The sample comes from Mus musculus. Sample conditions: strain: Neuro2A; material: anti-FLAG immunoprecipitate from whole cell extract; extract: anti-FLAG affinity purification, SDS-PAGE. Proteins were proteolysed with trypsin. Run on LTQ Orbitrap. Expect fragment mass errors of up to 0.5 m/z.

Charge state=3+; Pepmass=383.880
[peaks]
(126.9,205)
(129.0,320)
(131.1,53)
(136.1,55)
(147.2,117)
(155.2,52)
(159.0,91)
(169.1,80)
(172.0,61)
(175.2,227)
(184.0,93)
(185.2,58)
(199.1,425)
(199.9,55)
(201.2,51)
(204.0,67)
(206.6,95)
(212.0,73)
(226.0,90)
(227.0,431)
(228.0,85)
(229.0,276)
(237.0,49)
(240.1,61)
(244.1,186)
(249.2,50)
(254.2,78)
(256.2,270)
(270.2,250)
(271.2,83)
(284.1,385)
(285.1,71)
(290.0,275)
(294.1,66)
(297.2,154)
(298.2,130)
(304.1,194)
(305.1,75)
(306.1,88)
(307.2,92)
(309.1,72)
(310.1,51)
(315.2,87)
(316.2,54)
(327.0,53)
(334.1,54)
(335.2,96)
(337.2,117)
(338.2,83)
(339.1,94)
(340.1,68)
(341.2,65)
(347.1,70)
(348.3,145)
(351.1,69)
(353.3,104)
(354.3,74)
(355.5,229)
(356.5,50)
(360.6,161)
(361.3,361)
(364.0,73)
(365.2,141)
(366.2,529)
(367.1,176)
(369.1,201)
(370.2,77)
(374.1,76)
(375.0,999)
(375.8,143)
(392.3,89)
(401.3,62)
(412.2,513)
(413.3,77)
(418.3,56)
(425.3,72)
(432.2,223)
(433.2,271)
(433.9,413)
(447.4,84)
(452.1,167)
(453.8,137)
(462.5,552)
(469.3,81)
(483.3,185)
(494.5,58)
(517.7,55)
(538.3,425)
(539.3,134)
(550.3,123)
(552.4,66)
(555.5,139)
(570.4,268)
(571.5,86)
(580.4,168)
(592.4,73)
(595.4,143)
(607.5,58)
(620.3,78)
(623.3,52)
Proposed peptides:
1. [Carbamidomethyl]-PEPAKSAPAPK (moderate)
Fragment ions: y1-H2O 129.0 | y1 147.2 | y2 244.1 | b2 284.1 | y3-H2O 297.2 | y3 315.2 | b6++ 334.1 | y4 412.2 | y4 iso1 413.3 | y9++ 433.9 | b4 452.1 | b9++ 453.8 | y5 483.3 | y6 570.4 | y6 iso1 571.5 | b5 580.4